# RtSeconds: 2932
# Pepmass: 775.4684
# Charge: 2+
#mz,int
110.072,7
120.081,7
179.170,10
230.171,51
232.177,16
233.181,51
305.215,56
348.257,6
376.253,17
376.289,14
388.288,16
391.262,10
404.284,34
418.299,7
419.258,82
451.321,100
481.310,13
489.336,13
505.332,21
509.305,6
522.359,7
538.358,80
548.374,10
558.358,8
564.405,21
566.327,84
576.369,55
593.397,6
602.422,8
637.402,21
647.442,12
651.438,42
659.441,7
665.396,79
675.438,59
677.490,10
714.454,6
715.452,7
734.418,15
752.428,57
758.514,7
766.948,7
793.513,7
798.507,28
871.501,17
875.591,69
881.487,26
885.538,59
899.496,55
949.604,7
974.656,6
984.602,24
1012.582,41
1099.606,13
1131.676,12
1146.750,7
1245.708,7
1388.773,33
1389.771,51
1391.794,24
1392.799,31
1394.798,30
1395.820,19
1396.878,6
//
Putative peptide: (+304.21)-NFVSFISK(+304.21)
ID confidence: 99%
Modified residues: a TMTpro tag on the N-terminus and a TMTpro tag on K8 | Mass error: +4.0 ppm | Share of listed intensity explained: 53% | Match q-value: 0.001 | From protein: Enoyl-CoA delta isomerase 1, mitochondrial (ECI1, P42126) | Position in protein: 276-283 | Organism: Homo sapiens | Measured neutral mass: 1548.922 Da | Peptide ends: one end was not made by the enzyme | Residues whose order the peaks leave open: none
Fragment annotation: 451.32: y1, 538.36: y2, 651.44: y3, 798.51: y4, 885.54: y5, 984.60: y6, 1131.68: y7, 419.26: b1, 566.33: b2, 665.40: b3, 752.43: b4, 899.50: b5, 1012.58: b6, 1099.61: b7, 734.42: b4-H2O, 881.49: b5-H2O, 391.26: a1, 637.40: a3, 871.50: a5, 766.95: precursor-NH3²⁺, 120.08: imm(F), 305.22: intact tag

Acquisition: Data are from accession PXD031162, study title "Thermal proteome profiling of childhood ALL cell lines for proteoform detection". The sample was prepared from Homo sapiens. Recorded for this sample: material: cells; health: childhood B cell precursor acute lymphoblastic leukemia; extract: soluble protein after heat treatment; fraction: 56. Digest: trypsin. Measured on Q Exactive HF (HCD).